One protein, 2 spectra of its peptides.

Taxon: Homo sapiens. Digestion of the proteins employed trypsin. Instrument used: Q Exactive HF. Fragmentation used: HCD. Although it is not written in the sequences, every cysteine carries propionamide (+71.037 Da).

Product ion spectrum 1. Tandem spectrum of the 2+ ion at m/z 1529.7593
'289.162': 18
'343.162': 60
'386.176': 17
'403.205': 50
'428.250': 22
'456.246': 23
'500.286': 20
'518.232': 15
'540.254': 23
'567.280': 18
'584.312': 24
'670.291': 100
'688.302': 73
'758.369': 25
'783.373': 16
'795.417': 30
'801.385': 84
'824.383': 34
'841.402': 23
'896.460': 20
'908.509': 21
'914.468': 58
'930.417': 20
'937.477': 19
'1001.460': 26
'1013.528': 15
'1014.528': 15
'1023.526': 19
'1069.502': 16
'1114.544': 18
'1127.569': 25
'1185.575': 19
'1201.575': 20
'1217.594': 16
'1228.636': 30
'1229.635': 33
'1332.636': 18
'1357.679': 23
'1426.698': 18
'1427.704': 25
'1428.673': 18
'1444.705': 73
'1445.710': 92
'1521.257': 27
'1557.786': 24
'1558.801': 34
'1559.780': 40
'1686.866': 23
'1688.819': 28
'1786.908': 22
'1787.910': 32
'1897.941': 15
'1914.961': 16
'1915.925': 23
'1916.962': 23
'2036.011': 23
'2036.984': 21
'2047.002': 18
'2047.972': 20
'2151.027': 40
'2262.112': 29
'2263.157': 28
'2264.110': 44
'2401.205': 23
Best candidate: TQALMLHIDSFIENLFALAGDEEPEVR 99%
Peak identities: {"y4": 500.29, "y6 +EE": 758.37, "y8 +GD": 930.42, "y9 +A": 1001.46, "y10 +L": 1114.54, "y11 +A": 1185.58, "y12 +F": 1332.64, "y13 +L": 1445.71, "y14 +N": 1559.78, "y15 +E": 1688.82, "y18 +SFI": 2036.01, "y19 +D": 2151.03, "y20 +I": 2264.11, "y21 +H": 2401.21, "b7": 795.42, "b8 +I": 908.51, "b9 +D": 1023.53, "b16 2+": 937.48, "y13-H2O": 1427.70, "y13-NH3": 1428.67, "precursor-NH3 2+": 1521.26}

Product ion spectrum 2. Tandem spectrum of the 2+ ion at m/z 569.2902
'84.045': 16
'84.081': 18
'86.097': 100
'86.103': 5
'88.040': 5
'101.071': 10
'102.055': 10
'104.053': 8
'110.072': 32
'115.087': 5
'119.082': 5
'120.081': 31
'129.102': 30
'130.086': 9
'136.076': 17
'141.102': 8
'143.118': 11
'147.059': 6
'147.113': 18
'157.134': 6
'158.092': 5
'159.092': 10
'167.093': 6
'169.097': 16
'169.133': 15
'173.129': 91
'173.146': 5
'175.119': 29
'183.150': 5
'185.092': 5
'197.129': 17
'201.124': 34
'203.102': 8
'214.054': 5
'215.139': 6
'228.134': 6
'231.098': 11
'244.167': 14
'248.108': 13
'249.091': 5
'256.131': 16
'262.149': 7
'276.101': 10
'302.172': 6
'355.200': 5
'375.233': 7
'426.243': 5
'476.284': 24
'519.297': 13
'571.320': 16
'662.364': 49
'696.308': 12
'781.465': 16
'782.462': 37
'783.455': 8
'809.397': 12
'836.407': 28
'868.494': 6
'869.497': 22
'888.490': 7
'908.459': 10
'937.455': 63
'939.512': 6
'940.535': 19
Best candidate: SITCWTLSR 99%
Peak identities: {"y1 +R": 175.12, "y2 +S": 262.15, "y3 +L": 375.23, "y4 +T": 476.28, "y5 +W": 662.36, "y6 +C": 836.41, "y7 +T": 937.46, "b2 +SI": 201.12, "b3 +T": 302.17, "y1-NH3": 158.09, "a2": 173.13, "internal-IT-H2O": 197.13, "internal-IT": 215.14, "internal-TC-CO": 248.11, "internal-TC": 276.10, "L/I immonium": 86.10, "W immonium": 159.09}

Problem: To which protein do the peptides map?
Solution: Transportin-1 (TNPO1, Q92973).

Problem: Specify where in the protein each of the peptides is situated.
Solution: TQALMLHIDSFIENLFALAGDEEPEVR (214-240), SITCWTLSR (464-472).

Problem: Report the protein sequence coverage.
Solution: Coverage: 36 of 898 residues, 4%.